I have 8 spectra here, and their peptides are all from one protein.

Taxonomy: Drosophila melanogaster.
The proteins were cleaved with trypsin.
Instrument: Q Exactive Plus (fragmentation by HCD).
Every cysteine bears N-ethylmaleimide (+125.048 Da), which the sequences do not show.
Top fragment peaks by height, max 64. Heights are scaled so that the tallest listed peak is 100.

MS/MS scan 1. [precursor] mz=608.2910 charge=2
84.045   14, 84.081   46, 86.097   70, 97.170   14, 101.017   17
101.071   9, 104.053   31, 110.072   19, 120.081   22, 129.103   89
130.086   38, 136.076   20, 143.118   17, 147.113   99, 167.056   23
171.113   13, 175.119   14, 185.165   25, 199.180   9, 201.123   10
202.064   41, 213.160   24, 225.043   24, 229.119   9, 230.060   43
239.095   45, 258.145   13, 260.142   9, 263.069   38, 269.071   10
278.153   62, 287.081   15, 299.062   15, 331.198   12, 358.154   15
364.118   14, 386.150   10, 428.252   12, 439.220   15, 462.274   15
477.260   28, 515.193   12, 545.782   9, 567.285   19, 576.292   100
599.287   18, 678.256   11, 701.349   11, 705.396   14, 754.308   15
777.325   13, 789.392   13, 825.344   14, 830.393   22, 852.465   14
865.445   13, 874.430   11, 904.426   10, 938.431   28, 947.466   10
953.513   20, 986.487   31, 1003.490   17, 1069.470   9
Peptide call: M(ox)DTFKDAIMK, probability 0.99
Annotated peaks:
147.113 y(1)
278.153 y(2)
462.274 y(4)
705.396 y(6)
852.465 y(7)
953.513 y(8)
477.260 y(8)++
263.069 b(2)
364.118 b(3)
754.308 b(6)
825.344 b(7)
938.431 b(8)
1069.470 b(9)
129.103 y(1)-H2O
130.086 y(1)-NH3
260.142 y(2)-H2O
874.430 b(8)-CH4SO
576.292 p-CH4SO++
599.287 p-H2O++
428.252 internal KDAI
84.081 Imm-K-NH3
86.097 Imm-L/I
104.053 Imm-M
120.081 Imm-F

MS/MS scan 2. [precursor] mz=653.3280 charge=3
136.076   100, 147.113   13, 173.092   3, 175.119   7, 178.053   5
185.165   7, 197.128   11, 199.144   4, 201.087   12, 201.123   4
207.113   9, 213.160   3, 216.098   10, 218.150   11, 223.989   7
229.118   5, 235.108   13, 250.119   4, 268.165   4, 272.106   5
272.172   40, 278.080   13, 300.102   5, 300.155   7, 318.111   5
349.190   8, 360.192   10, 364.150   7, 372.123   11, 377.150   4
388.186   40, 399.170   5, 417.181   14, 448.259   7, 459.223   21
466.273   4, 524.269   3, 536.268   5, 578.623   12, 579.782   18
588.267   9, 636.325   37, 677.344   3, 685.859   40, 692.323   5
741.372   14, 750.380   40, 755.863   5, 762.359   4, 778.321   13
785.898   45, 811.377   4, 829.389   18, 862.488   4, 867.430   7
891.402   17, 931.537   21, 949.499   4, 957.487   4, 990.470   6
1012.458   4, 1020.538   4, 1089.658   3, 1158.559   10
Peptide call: (pyro)-QLYAEVISNKHEDVMAK, probability 0.99
Annotated peaks:
147.113 y(1)
218.150 y(2)
349.190 y(3)
448.259 y(4)
692.323 y(6)
829.389 y(7)
957.487 y(8)
536.268 y(9)++
1158.559 y(10)
579.782 y(10)++
636.325 y(11)++
685.859 y(12)++
750.380 y(13)++
785.898 y(14)++
524.269 y(14)+++
867.430 y(15)++
578.623 y(15)+++
388.186 b(3)
459.223 b(4)
588.267 b(5)
755.863 b(13)++
201.123 y(2)-NH3
811.377 y(7)-H2O
677.344 y(12)-NH3++
741.372 y(13)-H2O++
207.113 b(2)-H2O
197.128 a(2)
360.192 a(3)
173.092 internal AE-CO
185.165 internal VI-CO
201.087 internal AE
213.160 internal VI
229.118 internal EV
235.108 internal YA
300.155 internal AEV
364.150 internal YAE
417.181 internal DVMA
136.076 Imm-Y

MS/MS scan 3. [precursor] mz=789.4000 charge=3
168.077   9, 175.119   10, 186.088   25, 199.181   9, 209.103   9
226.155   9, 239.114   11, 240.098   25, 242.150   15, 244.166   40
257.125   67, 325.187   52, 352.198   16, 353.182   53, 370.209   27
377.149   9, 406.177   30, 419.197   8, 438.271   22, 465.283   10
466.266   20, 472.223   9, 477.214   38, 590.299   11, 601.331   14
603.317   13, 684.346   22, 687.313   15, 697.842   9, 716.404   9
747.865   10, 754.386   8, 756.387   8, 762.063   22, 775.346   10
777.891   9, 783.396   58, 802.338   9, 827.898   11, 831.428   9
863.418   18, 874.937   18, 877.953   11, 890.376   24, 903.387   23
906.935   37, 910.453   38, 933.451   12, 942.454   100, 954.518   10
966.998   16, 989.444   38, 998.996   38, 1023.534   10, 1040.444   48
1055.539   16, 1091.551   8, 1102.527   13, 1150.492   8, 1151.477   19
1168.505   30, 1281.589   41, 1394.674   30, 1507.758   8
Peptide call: QGALIASAM(ox)ILIQHTDQSCPK, probability 0.99
Annotated peaks:
244.166 y(2)
472.223 y(3)
687.313 y(5)
802.338 y(6)
903.387 y(7)
1040.444 y(8)
1168.505 y(9)
1281.589 y(10)
1394.674 y(11)
697.842 y(11)++
1507.758 y(12)
754.386 y(12)++
827.898 y(13)++
863.418 y(14)++
906.935 y(15)++
942.454 y(16)++
998.996 y(17)++
1055.539 y(18)++
186.088 b(2)
257.125 b(3)
370.209 b(4)
226.155 y(2)-H2O
1150.492 y(9)-H2O
1151.477 y(9)-NH3
874.937 y(15)-CH4SO++
910.453 y(16)-CH4SO++
933.451 y(16)-H2O++
966.998 y(17)-CH4SO++
1023.534 y(18)-CH4SO++
168.077 b(2)-H2O
239.114 b(3)-H2O
240.098 b(3)-NH3
352.198 b(4)-H2O
353.182 b(4)-NH3
465.283 b(5)-H2O
466.266 b(5)-NH3
783.396 p-H2O+++
242.150 internal IQ
377.149 internal ASAM(ox)
419.197 internal SAM(ox)I

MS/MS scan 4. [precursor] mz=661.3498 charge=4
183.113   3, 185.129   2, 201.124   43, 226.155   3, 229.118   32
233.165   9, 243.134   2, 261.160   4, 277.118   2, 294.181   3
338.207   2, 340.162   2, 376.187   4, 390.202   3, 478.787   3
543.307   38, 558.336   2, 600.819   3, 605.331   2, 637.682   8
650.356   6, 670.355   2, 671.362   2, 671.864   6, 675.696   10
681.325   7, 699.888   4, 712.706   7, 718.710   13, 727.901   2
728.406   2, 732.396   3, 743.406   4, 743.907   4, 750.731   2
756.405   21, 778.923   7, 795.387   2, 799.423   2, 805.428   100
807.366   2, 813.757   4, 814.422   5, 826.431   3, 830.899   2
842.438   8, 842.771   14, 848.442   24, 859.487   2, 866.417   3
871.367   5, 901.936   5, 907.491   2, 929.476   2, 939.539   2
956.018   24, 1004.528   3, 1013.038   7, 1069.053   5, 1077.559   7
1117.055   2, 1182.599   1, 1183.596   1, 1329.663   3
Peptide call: VEFIENPKEASVVDERLEGIVNR, probability 0.99
Annotated peaks:
558.336 y(5)
478.787 y(8)++
543.307 y(9)++
600.819 y(10)++
650.356 y(11)++
699.888 y(12)++
743.406 y(13)++
778.923 y(14)++
907.491 y(16)++
605.331 y(16)+++
956.018 y(17)++
637.682 y(17)+++
1013.038 y(18)++
675.696 y(18)+++
1077.559 y(19)++
718.710 y(19)+++
756.405 y(20)+++
805.428 y(21)+++
848.442 y(22)+++
229.118 b(2)
376.187 b(3)
670.355 y(6)-NH3
939.539 y(8)-NH3
1004.528 y(18)-NH3++
1069.053 y(19)-NH3++
201.124 a(2)
226.155 internal PK
233.165 internal FI-CO
243.134 internal IE
261.160 internal FI
277.118 internal EF
390.202 internal EFI
743.907 y(13)++ iso1

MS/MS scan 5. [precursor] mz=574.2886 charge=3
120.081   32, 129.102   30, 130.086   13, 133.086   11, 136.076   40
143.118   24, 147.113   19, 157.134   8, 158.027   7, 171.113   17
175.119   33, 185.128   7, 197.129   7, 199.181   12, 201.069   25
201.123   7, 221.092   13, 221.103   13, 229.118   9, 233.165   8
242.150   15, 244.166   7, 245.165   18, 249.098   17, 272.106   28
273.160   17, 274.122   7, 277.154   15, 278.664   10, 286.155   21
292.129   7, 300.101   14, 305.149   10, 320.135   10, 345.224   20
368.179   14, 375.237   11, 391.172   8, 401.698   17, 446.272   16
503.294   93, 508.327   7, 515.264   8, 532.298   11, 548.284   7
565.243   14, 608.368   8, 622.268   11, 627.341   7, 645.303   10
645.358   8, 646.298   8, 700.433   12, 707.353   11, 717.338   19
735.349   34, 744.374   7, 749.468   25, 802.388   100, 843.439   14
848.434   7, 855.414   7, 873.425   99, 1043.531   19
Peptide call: YGAAMALGIACAGTGLR, probability 0.99
Annotated peaks:
175.119 y(1)
345.224 y(3)
446.272 y(4)
503.294 y(5)
802.388 y(7)
401.698 y(7)++
873.425 y(8)
1043.531 y(10)
221.092 b(2)
292.129 b(3)
565.243 b(6)
735.349 b(8)
848.434 b(9)
278.664 y(6)-H2O++
855.414 y(8)-H2O
717.338 b(8)-H2O
707.353 a(8)
143.118 internal LG-CO
157.134 internal AL-CO
171.113 internal LG
185.128 internal AL
242.150 internal ALG
272.106 internal AC-CO
274.122 internal AAM
300.101 internal AC
136.076 Imm-Y

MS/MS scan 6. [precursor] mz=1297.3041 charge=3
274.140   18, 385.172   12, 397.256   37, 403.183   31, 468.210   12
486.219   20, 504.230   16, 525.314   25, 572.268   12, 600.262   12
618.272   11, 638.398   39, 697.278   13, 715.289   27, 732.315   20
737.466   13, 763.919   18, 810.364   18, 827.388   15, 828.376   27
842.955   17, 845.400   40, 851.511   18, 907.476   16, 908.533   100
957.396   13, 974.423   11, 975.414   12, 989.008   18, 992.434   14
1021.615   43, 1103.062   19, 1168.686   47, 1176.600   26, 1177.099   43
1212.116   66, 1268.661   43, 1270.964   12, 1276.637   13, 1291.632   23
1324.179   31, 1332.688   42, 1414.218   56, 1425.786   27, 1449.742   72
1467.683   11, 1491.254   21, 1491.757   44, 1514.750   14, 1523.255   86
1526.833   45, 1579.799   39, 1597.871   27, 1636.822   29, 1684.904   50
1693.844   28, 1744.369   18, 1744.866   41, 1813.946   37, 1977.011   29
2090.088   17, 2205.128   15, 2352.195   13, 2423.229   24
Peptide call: SSVETNNLM(ox)AYQIAFDLYESATQEFLGNVLQHLK, probability 0.99
Annotated peaks:
397.256 y(3)
525.314 y(4)
638.398 y(5)
737.466 y(6)
851.511 y(7)
908.533 y(8)
1021.615 y(9)
1168.686 y(10)
1425.786 y(12)
1526.833 y(13)
763.919 y(13)++
1597.871 y(14)
1684.904 y(15)
842.955 y(15)++
1813.946 y(16)
907.476 y(16)++
1977.011 y(17)
989.008 y(17)++
2090.088 y(18)
2205.128 y(19)
1103.062 y(19)++
2352.195 y(20)
1176.600 y(20)++
2423.229 y(21)
1212.116 y(21)++
1268.661 y(22)++
1332.688 y(23)++
1414.218 y(24)++
1449.742 y(25)++
1523.255 y(26)++
1579.799 y(27)++
1636.822 y(28)++
1693.844 y(29)++
1744.369 y(30)++
274.140 b(3)
403.183 b(4)
504.230 b(5)
618.272 b(6)
732.315 b(7)
845.400 b(8)
992.434 b(9)
1467.683 b(13)
1324.179 y(23)-NH3++
1491.254 y(26)-CH4SO++
1514.750 y(26)-NH3++
385.172 b(4)-H2O
486.219 b(5)-H2O
600.262 b(6)-H2O
715.289 b(7)-NH3
827.388 b(8)-H2O
828.376 b(8)-NH3
974.423 b(9)-H2O
975.414 b(9)-NH3
1291.632 p-NH3+++
1177.099 y(20)++ iso1
1491.757 y(26)-CH4SO++ iso1
1744.866 y(30)++ iso1

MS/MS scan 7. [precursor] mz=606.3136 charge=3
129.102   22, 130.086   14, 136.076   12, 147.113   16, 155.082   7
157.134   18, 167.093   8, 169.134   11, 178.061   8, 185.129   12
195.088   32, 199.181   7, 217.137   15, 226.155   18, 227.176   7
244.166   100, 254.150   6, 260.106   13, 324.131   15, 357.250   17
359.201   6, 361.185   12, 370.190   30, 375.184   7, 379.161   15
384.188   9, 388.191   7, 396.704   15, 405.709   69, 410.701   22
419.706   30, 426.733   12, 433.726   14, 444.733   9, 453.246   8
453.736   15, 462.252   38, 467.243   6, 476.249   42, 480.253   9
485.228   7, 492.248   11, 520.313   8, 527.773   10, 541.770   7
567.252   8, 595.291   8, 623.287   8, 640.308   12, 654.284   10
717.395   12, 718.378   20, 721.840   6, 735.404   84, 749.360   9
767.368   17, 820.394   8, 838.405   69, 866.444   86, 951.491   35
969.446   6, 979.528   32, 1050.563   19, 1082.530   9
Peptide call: GHEKDSLALMQSYLPK, probability 0.99
Annotated peaks:
147.113 y(1)
244.166 y(2)
357.250 y(3)
520.313 y(4)
735.404 y(6)
866.444 y(7)
433.726 y(7)++
979.528 y(8)
1050.563 y(9)
195.088 b(2)
324.131 b(3)
567.252 b(5)
654.284 b(6)
767.368 b(7)
384.188 b(7)++
838.405 b(8)
419.706 b(8)++
951.491 b(9)
476.249 b(9)++
1082.530 b(10)
541.770 b(10)++
129.102 y(1)-H2O
130.086 y(1)-NH3
226.155 y(2)-H2O
717.395 y(6)-H2O
718.378 y(6)-NH3
359.201 y(6)-H2O++
749.360 b(7)-H2O
375.184 b(7)-H2O++
820.394 b(8)-H2O
410.701 b(8)-H2O++
467.243 b(9)-H2O++
640.308 b(12)-H2O++
721.840 b(13)-H2O++
167.093 a(2)
157.134 internal LA-CO
185.129 internal LA
260.106 internal MQ
379.161 internal QSY
492.248 internal QSYL
136.076 Imm-Y

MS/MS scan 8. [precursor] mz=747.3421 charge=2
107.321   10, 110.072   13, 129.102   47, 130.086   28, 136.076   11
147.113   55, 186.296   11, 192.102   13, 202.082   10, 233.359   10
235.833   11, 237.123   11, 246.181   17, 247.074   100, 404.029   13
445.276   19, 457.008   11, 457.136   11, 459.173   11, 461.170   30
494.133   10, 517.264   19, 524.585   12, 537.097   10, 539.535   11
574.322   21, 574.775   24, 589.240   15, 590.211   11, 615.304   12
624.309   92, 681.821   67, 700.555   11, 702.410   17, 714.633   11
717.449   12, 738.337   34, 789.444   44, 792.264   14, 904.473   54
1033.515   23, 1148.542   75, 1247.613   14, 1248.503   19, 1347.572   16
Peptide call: MDVDEDSKEGAAVK, probability 0.99
Annotated peaks:
147.113 y(1)
246.181 y(2)
445.276 y(5)
574.322 y(6)
702.410 y(7)
789.444 y(8)
904.473 y(9)
1033.515 y(10)
517.264 y(10)++
1148.542 y(11)
574.775 y(11)++
1247.613 y(12)
624.309 y(12)++
681.821 y(13)++
247.074 b(2)
461.170 b(4)
590.211 b(5)
792.264 b(7)
589.240 b(11)++
1248.503 b(12)
1347.572 b(13)
129.102 y(1)-H2O
130.086 y(1)-NH3
615.304 y(12)-H2O++
738.337 p-H2O++
459.173 internal DVDE

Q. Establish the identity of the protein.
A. 26S proteasome non-ATPase regulatory subunit 1 (Rpn2, Q9V3P6).

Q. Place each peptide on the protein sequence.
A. VEFIENPKEASVVDERLEGIVNR (114-136), MDTFKDAIMK (160-169), SSVETNNLMAYQIAFDLYESATQEFLGNVLQHLK (239-272), GHEKDSLALMQSYLPK (429-444), YGAAMALGIACAGTGLR (665-681), QGALIASAMILIQHTDQSCPK (701-721), QLYAEVISNKHEDVMAK (727-743), MDVDEDSKEGAAVK (869-882).

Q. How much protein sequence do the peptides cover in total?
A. 152 of the 1020 residues, or 15%.